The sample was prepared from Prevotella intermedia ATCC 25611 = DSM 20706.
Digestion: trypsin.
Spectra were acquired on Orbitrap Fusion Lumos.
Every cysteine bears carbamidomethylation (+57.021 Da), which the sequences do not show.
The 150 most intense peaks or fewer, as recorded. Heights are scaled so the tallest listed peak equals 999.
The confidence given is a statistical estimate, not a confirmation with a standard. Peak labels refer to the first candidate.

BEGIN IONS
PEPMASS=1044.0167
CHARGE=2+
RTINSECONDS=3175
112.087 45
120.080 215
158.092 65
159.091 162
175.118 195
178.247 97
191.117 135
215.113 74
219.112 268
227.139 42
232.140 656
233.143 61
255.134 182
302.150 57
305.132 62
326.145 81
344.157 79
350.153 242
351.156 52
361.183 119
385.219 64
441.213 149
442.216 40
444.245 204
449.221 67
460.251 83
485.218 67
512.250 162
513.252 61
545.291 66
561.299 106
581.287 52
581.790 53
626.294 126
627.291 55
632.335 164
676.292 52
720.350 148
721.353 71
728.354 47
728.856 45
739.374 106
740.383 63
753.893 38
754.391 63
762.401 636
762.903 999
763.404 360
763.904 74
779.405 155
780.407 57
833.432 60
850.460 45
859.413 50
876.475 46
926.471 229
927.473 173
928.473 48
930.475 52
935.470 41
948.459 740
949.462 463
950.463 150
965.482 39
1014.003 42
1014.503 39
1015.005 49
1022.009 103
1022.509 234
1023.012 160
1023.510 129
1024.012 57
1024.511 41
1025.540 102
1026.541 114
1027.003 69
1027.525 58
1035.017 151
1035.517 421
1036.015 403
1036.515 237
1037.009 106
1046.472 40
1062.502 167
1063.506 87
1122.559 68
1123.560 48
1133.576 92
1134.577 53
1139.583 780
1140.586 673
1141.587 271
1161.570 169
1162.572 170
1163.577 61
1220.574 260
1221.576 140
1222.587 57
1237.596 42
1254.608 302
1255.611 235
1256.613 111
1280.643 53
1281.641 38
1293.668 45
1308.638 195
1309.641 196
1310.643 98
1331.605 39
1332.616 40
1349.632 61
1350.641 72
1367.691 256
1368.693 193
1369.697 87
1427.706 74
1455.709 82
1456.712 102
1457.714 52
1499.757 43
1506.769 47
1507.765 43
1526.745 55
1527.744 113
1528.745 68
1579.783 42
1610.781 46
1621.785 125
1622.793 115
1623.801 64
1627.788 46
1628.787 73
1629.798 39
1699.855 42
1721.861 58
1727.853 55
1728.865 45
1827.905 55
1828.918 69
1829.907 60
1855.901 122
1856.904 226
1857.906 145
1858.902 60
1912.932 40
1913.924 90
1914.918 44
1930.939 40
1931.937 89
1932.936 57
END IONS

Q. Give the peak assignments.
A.
mz,ion
175.118,y1 +R
232.140,y2 +G
361.183,y3 +E
460.251,y4 +V
561.299,y5 +T
632.335,y6 +A
779.405,y7 +F
926.471,y8 +F
1025.540,y9 +V
1139.583,y10 +N
1254.608,y11 +D
1367.691,y12 +I
762.401,y13²⁺ +R
219.112,b2 +AF
350.153,b3 +M
449.221,b4 +V
720.350,b6 +DR
833.432,b7 +I
948.459,b8 +D
1062.502,b9 +N
1161.570,b10 +V
581.287,b10²⁺
1308.638,b11 +F
1455.709,b12 +F
728.354,b12²⁺
1526.745,b13 +A
1627.788,b14 +T
1855.901,b16 +VE
1912.932,b17 +G
158.092,y1-NH3
215.113,y2-NH3
344.157,y3-NH3
1122.559,y10-NH3
1506.769,y13-NH3
753.893,y13-NH3²⁺
1621.785,y14-NH3
191.117,a2
1133.576,a10
1280.643,a11
1427.706,a12
1827.905,a16
1035.017,precursor-H2O²⁺
1035.517,precursor-NH3²⁺
385.219,internal-DRI
112.087,imm. R-NH3
120.080,imm. F
233.143,y2 13C
351.156,b3 13C
581.790,b10²⁺ 13C
721.353,b6 13C
728.856,b12²⁺ 13C
754.391,y13-NH3²⁺ 13C
762.903,y13²⁺ 13C
763.404,y13²⁺ 13C2
763.904,y13²⁺ 13C3
780.407,y7 13C
927.473,y8 13C
928.473,y8 13C2
949.462,b8 13C
950.463,b8 13C2
1026.541,y9 13C
1036.015,precursor-NH3²⁺ 13C
1036.515,precursor-NH3²⁺ 13C2
1037.009,precursor-NH3²⁺ 13C3
1063.506,b9 13C
1123.560,y10-NH3 13C
1134.577,a10 13C
1140.586,y10 13C
1141.587,y10 13C2
1162.572,b10 13C
1163.577,b10 13C2
1255.611,y11 13C
1256.613,y11 13C2
1281.641,a11 13C
1309.641,b11 13C
1310.643,b11 13C2
1368.693,y12 13C
1369.697,y12 13C2
1456.712,b12 13C
1457.714,b12 13C2
1507.765,y13-NH3 13C
1622.793,y14-NH3 13C
1623.801,y14-NH3 13C2
1628.787,b14 13C
1629.798,b14 13C2
1828.918,a16 13C
1829.907,a16 13C2
1856.904,b16 13C
1857.906,b16 13C2
1858.902,b16 13C3
1913.924,b17 13C
1914.918,b17 13C2

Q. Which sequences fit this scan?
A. AFMVDRIDNVFFATVEGR
Conf.: 99%

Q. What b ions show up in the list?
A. b2, b3, b4, b6, b7, b8, b9, b10, b11, b12, b13, b14, b16 and b17.